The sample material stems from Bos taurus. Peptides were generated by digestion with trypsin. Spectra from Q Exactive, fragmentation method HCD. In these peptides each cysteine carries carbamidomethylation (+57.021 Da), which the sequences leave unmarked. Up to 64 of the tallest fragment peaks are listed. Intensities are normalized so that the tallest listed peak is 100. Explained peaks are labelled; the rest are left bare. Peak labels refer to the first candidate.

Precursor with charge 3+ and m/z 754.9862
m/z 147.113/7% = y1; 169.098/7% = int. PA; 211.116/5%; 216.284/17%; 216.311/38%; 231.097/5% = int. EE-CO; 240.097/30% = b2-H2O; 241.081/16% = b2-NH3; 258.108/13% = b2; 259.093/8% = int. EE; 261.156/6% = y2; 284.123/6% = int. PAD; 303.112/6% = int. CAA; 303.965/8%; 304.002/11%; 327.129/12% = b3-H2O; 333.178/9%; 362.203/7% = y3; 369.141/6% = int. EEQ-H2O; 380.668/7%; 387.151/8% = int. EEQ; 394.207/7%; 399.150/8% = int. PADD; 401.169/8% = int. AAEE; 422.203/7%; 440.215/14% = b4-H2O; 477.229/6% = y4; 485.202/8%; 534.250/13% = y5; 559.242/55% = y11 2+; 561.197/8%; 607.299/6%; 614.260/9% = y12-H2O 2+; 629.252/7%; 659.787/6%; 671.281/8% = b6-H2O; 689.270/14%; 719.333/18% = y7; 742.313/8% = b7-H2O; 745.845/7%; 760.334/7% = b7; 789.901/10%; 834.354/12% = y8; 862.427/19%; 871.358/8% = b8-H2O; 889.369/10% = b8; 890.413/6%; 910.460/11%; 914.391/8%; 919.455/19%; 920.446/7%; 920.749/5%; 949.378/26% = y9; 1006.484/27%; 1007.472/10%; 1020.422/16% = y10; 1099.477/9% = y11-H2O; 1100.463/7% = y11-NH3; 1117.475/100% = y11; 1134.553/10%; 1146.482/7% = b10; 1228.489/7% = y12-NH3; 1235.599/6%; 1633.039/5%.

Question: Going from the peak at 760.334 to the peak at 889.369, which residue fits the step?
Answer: The gap amounts to 129.035; the matching residue is glutamate (E) at residue mass 129.043.

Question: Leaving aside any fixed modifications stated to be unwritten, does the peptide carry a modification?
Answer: No reportable modification.

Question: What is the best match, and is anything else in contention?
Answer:
- EQSICAAEEQPADDGQGDTNK (confidence 99%)